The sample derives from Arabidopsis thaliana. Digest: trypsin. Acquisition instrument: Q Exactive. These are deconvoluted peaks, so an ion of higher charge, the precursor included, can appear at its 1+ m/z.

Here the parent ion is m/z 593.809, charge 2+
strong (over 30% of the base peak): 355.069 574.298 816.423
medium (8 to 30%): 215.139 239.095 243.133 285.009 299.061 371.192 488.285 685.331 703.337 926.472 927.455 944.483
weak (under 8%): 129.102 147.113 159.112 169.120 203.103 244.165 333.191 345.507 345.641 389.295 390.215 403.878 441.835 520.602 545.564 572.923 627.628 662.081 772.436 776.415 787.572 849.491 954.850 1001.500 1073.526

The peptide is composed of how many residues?
The peptide has 10 residues.

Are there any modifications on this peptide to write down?
No, nothing to report.

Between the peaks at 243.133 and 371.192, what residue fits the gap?
The distance between the peaks is 128.059, which fits the residue mass of glutamine (Q), 128.059.

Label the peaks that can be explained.
574.298 y5 | 816.423 y7 | 926.472 y8-H2O | 944.483 y8 | 703.337 y6 | 927.455 y8-NH3 | 215.139 a2 | 243.133 b2 | 685.331 y6-H2O | 371.192 b3 | 147.113 y1 | 390.215 y3 | 1073.526 y9 | 129.102 y1-H2O | 333.191 y2

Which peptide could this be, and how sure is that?
LEQIEPSGWK
Match confidence: 99%

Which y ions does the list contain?
y1, y2, y3, y5, y6, y7, y8 and y9.

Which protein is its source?
DExH-box ATP-dependent RNA helicase DExH15 chloroplastic (ISE2, B9DFG3), residues 970 to 979 (shared; other genes: 3).